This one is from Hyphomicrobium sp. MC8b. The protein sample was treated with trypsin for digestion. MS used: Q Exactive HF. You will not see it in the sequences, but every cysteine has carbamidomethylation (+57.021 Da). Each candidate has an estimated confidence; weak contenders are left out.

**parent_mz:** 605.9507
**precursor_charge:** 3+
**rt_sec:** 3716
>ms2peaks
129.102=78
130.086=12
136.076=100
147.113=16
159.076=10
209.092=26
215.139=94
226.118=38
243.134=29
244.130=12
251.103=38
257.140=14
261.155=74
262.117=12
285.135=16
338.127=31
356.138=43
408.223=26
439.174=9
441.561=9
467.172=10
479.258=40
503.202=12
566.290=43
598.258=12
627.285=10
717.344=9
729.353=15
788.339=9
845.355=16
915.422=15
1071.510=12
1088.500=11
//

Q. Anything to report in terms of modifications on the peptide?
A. Modifications to report: none.

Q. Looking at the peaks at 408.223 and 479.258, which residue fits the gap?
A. Observed difference: 71.035. Matching residue: alanine (A). Residue mass: 71.037.

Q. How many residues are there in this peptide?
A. The peptide is 16 residues long.

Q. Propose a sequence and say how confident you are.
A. LESMHFGVADYSAFNK (prob. 99%)

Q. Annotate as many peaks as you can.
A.
- imm(Y), 136.08
- a2, 215.14
- y1-H2O, 129.10
- y2, 261.16
- y5, 566.29
- internal SMH, 356.14
- y4, 479.26
- internal YS, 251.10
- internal SMH-H2O, 338.13
- b2, 243.13
- y3, 408.22
- y1, 147.11
- internal HF, 285.14
- y6, 729.35
- y8, 915.42
- internal HF-CO, 257.14
- b5, 598.26
- y1-NH3, 130.09
- internal FN, 262.12
- y10, 1071.51
- y2-NH3, 244.13
- internal SA, 159.08

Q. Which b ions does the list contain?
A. b2 and b5.

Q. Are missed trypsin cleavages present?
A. Count: 0.